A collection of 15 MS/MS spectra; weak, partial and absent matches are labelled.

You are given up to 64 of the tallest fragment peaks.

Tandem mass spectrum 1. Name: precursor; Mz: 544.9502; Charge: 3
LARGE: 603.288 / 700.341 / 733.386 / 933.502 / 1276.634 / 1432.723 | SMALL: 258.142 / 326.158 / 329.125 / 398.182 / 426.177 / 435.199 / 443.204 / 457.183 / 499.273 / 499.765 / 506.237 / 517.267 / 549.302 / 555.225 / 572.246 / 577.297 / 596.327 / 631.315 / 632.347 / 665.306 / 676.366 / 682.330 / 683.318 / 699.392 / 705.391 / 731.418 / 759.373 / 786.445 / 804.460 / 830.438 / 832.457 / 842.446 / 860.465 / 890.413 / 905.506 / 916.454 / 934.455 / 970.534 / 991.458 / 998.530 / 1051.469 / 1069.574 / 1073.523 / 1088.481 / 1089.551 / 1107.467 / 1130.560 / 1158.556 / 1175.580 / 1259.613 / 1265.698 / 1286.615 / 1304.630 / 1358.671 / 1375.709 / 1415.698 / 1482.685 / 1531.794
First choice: TVGVWRPHPPAC[+57.0215]QK, 99%
Chemical formula: C73H113N23O18S; Intensity explained: 58%; Species: Mus musculus; Precursor neutral mass: 1631.829 Da
Assignments: [(258.142, "b3"), (329.125, "internal-PAC[+57.0215]"), (426.177, "internal-PPAC[+57.0215]"), (435.199, "y3"), (457.183, "internal-PAC[+57.0215]Q"), (499.273, "internal-GVWR"), (506.237, "y4"), (577.297, "internal-WRPH"), (603.288, "y5"), (683.318, "y6-17"), (699.392, "b6"), (700.341, "y6"), (905.506, "a8"), (933.502, "b8"), (934.455, "y8"), (1073.523, "y9-17"), (1259.613, "y10-17"), (1276.634, "y10"), (1358.671, "b12"), (1375.709, "y11"), (1415.698, "y12-17"), (1432.723, "y12"), (1531.794, "y13")]

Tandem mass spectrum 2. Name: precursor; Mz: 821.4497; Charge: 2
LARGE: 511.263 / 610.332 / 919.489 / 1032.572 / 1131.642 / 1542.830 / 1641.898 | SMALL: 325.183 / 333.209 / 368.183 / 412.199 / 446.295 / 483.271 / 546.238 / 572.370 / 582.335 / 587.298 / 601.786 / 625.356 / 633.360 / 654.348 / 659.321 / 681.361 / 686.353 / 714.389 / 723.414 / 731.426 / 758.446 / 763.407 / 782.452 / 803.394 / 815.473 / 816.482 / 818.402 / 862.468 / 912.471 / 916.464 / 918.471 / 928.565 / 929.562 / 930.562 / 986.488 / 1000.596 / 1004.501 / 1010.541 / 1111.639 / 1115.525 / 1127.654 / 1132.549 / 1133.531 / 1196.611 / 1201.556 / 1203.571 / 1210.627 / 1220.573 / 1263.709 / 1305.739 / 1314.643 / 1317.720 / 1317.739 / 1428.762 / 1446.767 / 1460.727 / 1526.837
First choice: VPQWVLGMVGEIVSK, 99%
Chemical formula: C76H124N18O20S; Intensity explained: 69%; Species: Mus musculus; Precursor neutral mass: 1640.885 Da
Assignments: [(325.183, "b3"), (333.209, "y3"), (412.199, "internal-PQW"), (446.295, "y4"), (483.271, "a4"), (511.263, "b4"), (582.335, "a5"), (610.332, "b5"), (714.389, "y13-18^2"), (723.414, "b6"), (731.426, "y7"), (763.407, "b7-17"), (862.468, "y8"), (919.489, "y9"), (1010.541, "b9"), (1032.572, "y10"), (1131.642, "y11"), (1196.611, "b11"), (1317.720, "y12"), (1428.762, "y13-17"), (1542.830, "y14"), (1641.898, "prec")]

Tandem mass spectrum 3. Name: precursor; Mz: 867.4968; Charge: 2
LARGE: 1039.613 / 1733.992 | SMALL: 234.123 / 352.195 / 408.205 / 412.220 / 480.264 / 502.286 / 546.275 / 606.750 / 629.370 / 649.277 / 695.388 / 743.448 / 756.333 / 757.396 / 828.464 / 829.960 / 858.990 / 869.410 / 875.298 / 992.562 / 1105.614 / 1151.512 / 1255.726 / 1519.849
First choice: TLHQSKPVTITVQGPK, 90%
Chemical formula: C77H132N22O23; Intensity explained: 76%; Precursor neutral mass: 1732.979 Da
Assignments: [(352.195, "b3"), (412.220, "y4-17"), (480.264, "b4"), (629.370, "y6"), (695.388, "b6"), (858.990, "prec-17^2"), (992.562, "b9"), (1039.613, "y10"), (1519.849, "y14"), (1733.992, "prec")]

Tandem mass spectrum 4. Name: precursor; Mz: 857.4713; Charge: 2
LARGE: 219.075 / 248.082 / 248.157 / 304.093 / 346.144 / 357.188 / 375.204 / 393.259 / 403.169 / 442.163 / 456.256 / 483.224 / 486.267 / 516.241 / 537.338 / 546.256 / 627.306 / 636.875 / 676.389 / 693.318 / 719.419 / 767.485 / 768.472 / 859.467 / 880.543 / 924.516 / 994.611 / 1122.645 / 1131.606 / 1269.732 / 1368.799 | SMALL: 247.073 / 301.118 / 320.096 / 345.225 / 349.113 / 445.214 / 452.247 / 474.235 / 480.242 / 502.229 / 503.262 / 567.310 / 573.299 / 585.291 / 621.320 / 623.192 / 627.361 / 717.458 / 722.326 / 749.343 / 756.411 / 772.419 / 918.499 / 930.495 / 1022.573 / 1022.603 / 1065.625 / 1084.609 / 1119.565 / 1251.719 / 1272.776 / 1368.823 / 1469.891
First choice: DMVVGFANLGILHVTK, 99%
Chemical formula: C78H128N20O21S; Intensity explained: 35%; Species: Mus musculus; Precursor neutral mass: 1712.928 Da
Assignments: [(247.073, "b2"), (248.157, "y2"), (346.144, "b3"), (375.204, "internal-VGFA"), (445.214, "b4"), (474.235, "a5"), (502.229, "b5"), (676.389, "y13-17^2"), (767.485, "y7"), (994.611, "y9"), (1065.625, "y10"), (1251.719, "y12-18"), (1269.732, "y12"), (1368.799, "y13")]

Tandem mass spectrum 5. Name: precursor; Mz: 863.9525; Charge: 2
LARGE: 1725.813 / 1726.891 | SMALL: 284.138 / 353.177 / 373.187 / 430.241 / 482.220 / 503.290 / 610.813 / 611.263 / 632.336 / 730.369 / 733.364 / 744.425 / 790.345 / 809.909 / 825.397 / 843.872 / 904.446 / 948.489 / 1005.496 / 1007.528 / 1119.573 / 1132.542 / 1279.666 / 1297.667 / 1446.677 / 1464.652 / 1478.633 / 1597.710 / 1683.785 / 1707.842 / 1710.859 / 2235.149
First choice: KALC[+57.0215]SFQIYSVPWK, 60%
Precursor neutral mass: 1725.890 Da
Assignments: [(430.241, "y3"), (948.489, "b8"), (1279.666, "b11-18"), (1297.667, "b11"), (1726.891, "prec")]

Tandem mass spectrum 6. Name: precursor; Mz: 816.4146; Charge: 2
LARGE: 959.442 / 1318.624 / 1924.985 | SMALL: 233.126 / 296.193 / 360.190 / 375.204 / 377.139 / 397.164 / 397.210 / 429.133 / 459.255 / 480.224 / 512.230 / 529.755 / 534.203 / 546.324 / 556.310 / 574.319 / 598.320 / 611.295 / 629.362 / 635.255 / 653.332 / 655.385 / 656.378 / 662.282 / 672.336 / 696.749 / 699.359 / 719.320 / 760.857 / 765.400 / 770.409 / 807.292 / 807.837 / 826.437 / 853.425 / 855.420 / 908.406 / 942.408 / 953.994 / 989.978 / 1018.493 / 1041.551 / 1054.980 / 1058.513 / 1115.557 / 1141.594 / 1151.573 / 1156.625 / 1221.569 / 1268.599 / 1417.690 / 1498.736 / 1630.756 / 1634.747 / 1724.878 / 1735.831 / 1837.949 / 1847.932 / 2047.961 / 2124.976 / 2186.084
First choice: LTVPYVPQVTDEDR, 90%
Chemical formula: C72H114N18O25; Intensity explained: 60%; Species: Mus musculus; Precursor neutral mass: 1630.815 Da
Assignments: [(296.193, "b3-18"), (360.190, "internal-VPY"), (459.255, "internal-VPYV"), (480.224, "y8^2"), (529.755, "y9^2"), (546.324, "a5"), (556.310, "b5-18"), (574.319, "b5"), (611.295, "y10^2"), (635.255, "y5"), (655.385, "b6-18"), (942.408, "y8-17"), (959.442, "y8"), (1058.513, "y9"), (1221.569, "y10"), (1318.624, "y11"), (1417.690, "y12")]

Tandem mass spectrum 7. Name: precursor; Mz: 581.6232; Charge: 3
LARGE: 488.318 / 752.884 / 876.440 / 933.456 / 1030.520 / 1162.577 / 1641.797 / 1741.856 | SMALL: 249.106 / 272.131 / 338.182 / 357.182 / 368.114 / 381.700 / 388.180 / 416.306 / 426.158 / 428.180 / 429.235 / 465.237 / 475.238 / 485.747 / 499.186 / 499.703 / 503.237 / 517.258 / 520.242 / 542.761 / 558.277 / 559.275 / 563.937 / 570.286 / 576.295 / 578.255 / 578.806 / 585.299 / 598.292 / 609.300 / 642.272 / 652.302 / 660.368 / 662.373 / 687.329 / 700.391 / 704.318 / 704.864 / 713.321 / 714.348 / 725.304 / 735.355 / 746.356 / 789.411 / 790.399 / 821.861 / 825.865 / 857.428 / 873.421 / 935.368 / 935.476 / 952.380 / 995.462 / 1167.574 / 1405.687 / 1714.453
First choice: THVTHHPGSEGDVTLR, 99%
Chemical formula: C73H115N25O25; Intensity explained: 40%; Species: Mus musculus; Precursor neutral mass: 1741.848 Da
Assignments: [(338.182, "b3"), (357.182, "b6^2"), (428.180, "internal-PGSEG"), (429.235, "internal-DVTL"), (475.238, "internal-HVTH"), (488.318, "y4"), (558.277, "b5-18"), (576.295, "b5"), (660.368, "y6"), (752.884, "y14^2"), (789.411, "y7"), (876.440, "y8"), (933.456, "y9"), (1030.520, "y10"), (1167.574, "y11"), (1405.687, "y13"), (1641.797, "y15")]

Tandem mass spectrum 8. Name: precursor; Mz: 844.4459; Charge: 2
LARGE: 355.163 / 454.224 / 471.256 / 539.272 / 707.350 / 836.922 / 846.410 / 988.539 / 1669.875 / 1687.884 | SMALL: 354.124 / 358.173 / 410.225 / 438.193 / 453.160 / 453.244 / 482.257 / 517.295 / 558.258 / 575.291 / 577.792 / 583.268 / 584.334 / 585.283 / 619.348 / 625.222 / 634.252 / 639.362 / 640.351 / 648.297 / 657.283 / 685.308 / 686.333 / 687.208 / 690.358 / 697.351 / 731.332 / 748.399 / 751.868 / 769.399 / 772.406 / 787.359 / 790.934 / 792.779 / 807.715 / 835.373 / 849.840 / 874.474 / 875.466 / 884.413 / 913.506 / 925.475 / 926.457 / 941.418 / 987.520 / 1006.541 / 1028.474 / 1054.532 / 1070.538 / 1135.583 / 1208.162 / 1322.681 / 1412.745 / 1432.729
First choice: QKDVETLQQTIQEK, 90%
Chemical formula: C71H122N20O27; Intensity explained: 27%; Species: Mus musculus; Precursor neutral mass: 1686.877 Da
Assignments: [(355.163, "b3-17"), (453.244, "b4-18"), (454.224, "b4-17"), (471.256, "b4"), (517.295, "y4"), (577.792, "b10-17^2"), (583.268, "b5-17"), (874.474, "y7"), (925.475, "b8-17"), (1070.538, "b9"), (1412.745, "b12"), (1687.884, "prec")]

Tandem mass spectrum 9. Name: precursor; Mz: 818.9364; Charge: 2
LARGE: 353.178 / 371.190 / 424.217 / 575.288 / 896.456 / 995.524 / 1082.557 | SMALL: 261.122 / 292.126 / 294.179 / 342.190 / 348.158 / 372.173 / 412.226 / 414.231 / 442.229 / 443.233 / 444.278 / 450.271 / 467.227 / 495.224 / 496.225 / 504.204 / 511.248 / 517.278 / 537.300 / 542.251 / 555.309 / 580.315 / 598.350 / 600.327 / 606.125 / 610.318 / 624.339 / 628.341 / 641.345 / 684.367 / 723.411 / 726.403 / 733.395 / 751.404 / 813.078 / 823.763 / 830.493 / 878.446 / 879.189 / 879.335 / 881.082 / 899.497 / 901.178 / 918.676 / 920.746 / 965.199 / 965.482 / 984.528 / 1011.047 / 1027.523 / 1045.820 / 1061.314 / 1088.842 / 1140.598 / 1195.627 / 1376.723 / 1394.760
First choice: ELQAISVPDFSGVFK, 99%
Chemical formula: C76H117N17O23; Intensity explained: 60%; Species: Mus musculus; Precursor neutral mass: 1635.858 Da
Assignments: [(292.126, "internal-FSG"), (294.179, "y2"), (353.178, "b3-18"), (371.190, "b3"), (414.231, "a4"), (424.217, "b4-18"), (442.229, "b4"), (450.271, "y4"), (504.204, "internal-PDFSG"), (537.300, "y5"), (555.309, "b5"), (624.339, "b6-18"), (684.367, "y6"), (723.411, "b7-18"), (878.446, "y8-18"), (896.456, "y8"), (995.524, "y9"), (1082.557, "y10"), (1195.627, "y11"), (1376.723, "y13-18")]

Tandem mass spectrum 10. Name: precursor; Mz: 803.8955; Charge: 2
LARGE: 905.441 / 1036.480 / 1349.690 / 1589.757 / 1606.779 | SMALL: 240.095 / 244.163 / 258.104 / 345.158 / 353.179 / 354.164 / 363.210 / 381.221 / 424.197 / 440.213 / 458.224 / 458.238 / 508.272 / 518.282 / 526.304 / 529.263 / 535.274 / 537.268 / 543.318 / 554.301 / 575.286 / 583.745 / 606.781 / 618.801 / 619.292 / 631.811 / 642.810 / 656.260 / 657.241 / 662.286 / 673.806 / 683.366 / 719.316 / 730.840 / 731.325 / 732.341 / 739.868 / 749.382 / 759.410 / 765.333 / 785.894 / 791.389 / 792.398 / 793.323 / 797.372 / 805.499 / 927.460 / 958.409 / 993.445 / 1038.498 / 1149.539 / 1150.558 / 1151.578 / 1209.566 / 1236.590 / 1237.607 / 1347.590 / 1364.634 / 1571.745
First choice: QEISIMNC[+57.0215]LHHPK, 99%
Chemical formula: C68H111N21O20S2; Intensity explained: 51%; Species: Mus musculus; Precursor neutral mass: 1605.776 Da
Assignments: [(240.095, "b2-18"), (244.163, "y2"), (258.104, "b2"), (353.179, "b3-18"), (354.164, "b3-17"), (381.221, "y3"), (440.213, "b4-18"), (458.224, "b4"), (518.282, "y4"), (575.286, "y9^2"), (618.801, "y10^2"), (673.806, "b11-17^2"), (730.840, "b12^2"), (739.868, "y12^2"), (791.389, "y6"), (905.441, "y7"), (958.409, "b8-18"), (1036.480, "y8"), (1236.590, "y10"), (1349.690, "y11"), (1606.779, "prec")]

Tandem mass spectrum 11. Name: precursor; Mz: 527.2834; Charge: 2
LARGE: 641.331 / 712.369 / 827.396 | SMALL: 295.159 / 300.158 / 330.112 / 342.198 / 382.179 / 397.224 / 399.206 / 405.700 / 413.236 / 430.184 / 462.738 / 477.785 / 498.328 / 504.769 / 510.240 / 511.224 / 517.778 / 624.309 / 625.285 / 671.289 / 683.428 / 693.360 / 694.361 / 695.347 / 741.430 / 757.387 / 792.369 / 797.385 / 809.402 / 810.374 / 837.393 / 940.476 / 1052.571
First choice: LIDALESHR, 99%
Chemical formula: C45H76N14O15; Intensity explained: 85%; Species: Mus musculus; Precursor neutral mass: 1052.552 Da
Assignments: [(342.198, "b3"), (382.179, "y3-17"), (399.206, "y3"), (413.236, "b4"), (510.240, "y4-18"), (511.224, "y4-17"), (624.309, "y5-17"), (641.331, "y5"), (694.361, "y6-18"), (695.347, "y6-17"), (712.369, "y6"), (810.374, "y7-17"), (827.396, "y7"), (940.476, "y8")]

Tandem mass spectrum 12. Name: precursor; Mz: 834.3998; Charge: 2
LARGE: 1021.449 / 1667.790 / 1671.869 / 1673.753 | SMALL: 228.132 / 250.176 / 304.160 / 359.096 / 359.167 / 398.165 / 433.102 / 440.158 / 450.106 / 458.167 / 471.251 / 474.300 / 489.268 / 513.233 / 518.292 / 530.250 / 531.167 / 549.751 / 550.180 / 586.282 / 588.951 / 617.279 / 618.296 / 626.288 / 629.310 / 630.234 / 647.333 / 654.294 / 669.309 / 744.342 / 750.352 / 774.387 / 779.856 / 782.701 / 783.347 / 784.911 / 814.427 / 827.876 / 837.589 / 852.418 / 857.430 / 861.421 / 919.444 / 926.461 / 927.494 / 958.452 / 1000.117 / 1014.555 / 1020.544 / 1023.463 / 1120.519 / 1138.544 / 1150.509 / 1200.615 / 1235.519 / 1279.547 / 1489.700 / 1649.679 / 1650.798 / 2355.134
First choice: KFLEESVSMSPEER, 90%
Chemical formula: C71H114N18O26S; Intensity explained: 14%; Precursor neutral mass: 1666.785 Da
Assignments: [(304.160, "y2"), (513.233, "y4-17"), (518.292, "b4"), (530.250, "y4"), (617.279, "y5"), (618.296, "b11^2"), (647.333, "b5"), (1021.449, "y9"), (1120.519, "b10-18"), (1138.544, "b10"), (1150.509, "y10"), (1279.547, "y11")]

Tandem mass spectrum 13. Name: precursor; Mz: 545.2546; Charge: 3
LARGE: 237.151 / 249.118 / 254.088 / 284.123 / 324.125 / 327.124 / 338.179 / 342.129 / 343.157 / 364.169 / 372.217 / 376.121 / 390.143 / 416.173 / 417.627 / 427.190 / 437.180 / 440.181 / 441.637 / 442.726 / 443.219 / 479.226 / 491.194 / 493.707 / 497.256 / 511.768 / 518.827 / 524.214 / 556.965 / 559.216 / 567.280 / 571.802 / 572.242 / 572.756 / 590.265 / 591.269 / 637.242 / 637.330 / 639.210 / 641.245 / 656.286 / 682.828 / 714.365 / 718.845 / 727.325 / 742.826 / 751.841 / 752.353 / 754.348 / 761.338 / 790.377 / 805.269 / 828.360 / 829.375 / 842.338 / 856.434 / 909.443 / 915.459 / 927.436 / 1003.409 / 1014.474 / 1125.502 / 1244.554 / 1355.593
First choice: LFETESVTHHDYR, 99%
Chemical formula: C72H104N20O24; Intensity explained: 27%; Species: Mus musculus; Precursor neutral mass: 1632.742 Da
Assignments: [(338.179, "y2"), (364.169, "y5^2"), (491.194, "internal-THHD"), (590.265, "y4"), (591.269, "b10^2"), (727.325, "y5"), (751.841, "y12-18^2"), (828.360, "y6"), (909.443, "y7-18"), (927.436, "y7"), (1014.474, "y8"), (1125.502, "y9-18"), (1244.554, "y10"), (1355.593, "y11-18")]

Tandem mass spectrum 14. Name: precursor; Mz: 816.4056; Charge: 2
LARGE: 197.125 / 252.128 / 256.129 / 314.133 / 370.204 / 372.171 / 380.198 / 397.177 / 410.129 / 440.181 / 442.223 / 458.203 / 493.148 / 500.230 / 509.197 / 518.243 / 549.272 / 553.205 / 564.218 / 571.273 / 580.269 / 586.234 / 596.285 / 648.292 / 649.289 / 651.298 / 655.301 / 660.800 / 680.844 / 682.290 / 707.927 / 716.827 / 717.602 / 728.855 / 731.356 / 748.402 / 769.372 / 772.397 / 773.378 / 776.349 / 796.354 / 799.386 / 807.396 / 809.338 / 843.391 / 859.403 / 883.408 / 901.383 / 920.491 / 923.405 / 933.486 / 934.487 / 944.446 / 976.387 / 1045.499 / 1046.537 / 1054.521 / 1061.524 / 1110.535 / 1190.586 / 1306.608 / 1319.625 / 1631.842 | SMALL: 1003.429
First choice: AQLEEQGQQLQMTK, 90%
Chemical formula: C67H114N20O25S; Intensity explained: 16%; Species: Mus musculus; Precursor neutral mass: 1630.797 Da
Assignments: [(571.273, "b5"), (748.402, "y6"), (807.396, "prec-18^2"), (933.486, "y8"), (934.487, "y8 M+1"), (1190.586, "y10"), (1319.625, "y11")]

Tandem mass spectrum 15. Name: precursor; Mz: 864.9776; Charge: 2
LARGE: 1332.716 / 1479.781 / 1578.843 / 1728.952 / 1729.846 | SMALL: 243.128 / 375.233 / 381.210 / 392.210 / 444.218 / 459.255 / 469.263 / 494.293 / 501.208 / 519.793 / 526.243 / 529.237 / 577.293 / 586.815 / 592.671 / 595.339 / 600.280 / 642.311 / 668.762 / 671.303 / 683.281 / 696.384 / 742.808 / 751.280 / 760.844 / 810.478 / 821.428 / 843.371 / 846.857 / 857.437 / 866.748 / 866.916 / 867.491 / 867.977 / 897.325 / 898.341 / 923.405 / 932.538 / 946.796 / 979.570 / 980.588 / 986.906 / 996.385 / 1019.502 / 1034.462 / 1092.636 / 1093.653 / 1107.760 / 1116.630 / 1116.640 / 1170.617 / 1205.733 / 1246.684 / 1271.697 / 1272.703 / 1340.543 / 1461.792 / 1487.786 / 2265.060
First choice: KISEPIEVVIMDISR, 90%
Chemical formula: C76H133N19O24S; Intensity explained: 16%; Species: Mus musculus; Precursor neutral mass: 1727.941 Da
Assignments: [(375.233, "y3"), (932.538, "y8"), (1271.697, "y11"), (1487.786, "y13"), (1728.952, "prec")]

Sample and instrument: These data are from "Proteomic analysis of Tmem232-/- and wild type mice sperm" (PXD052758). The sample material stems from Mus musculus. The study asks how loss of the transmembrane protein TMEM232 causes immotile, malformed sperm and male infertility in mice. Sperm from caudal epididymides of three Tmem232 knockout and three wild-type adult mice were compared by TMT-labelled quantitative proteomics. The protein sample was treated with trypsin for digestion. What were the spectra measured on? timsTOF Pro. The peak lists were processed by MaxQuant, which moves fragments of known charge to their 1+ m/z.